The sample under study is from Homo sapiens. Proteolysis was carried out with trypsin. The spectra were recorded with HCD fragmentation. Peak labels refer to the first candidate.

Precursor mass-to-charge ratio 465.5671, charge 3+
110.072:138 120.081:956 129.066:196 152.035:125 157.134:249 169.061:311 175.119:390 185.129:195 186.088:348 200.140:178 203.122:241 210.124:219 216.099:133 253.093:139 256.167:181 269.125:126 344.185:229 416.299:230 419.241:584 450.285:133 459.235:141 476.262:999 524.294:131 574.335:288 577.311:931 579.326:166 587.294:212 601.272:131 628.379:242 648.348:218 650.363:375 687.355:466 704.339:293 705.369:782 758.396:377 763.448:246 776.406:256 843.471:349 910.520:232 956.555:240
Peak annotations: 175.119 = y1 +R | 419.241 = y3 +PF | 210.124 = y3(2+) | 476.262 = y4 +G | 577.311 = y5 +T | 648.348 = y6 +A | 705.369 = y7 +G | 776.406 = y8 +A | 186.088 = b2 +GQ | 459.235 = y4-17 | 687.355 = y7-18 | 344.185 = y7-18(2+) | 758.396 = y8-18 | 169.061 = b2-17 | 601.272 = b6-18 | 129.066 = internal AG | 216.099 = internal QS | 120.081 = immonium F
Top hit: GQQSAFAGATGPFR
Estimated confidence: 99%
Modified residues: none | Chemical formula: C61H91N19O19 | Error: +4.0 ppm | Share of listed intensity explained: 62% | Protein match: E3 ubiquitin-protein ligase RNF34 (RNF34, Q969K3) | Protein positions: 27-40